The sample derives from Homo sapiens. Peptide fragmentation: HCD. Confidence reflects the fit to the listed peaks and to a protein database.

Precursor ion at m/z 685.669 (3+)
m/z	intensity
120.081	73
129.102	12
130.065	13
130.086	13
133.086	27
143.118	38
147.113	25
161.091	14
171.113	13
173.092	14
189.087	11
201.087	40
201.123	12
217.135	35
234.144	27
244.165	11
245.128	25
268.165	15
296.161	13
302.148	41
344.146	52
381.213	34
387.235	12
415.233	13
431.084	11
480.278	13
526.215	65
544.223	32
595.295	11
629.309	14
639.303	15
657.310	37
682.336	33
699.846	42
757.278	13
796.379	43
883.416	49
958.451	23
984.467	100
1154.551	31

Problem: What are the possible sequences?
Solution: EAIDDIPFGITSNSDVFSK
Est. probability: 99%

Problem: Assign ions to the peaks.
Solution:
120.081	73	imm(F)
129.102	12	y1-H2O
130.065	13	n/a
130.086	13	y1-NH3
133.086	27	n/a
143.118	38	internal GI-CO
147.113	25	y1
161.091	14	internal TS-CO
171.113	13	internal GI
173.092	14	a2
189.087	11	internal TS
201.087	40	b2
201.123	12	n/a
217.135	35	internal PF-CO
234.144	27	y2
244.165	11	n/a
245.128	25	internal PF
268.165	15	n/a
296.161	13	b3-H2O
302.148	41	internal PFG
344.146	52	internal IDD
381.213	34	y3
387.235	12	n/a
415.233	13	internal IPFG
431.084	11	n/a
480.278	13	y4
526.215	65	b5-H2O
544.223	32	b5
595.295	11	n/a
629.309	14	a6
639.303	15	b6-H2O
657.310	37	b6
682.336	33	y6
699.846	42	y13²⁺
757.278	13	n/a
796.379	43	y7
883.416	49	y8
958.451	23	b9
984.467	100	y9
1154.551	31	y11

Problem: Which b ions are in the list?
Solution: b2, b5, b6 and b9.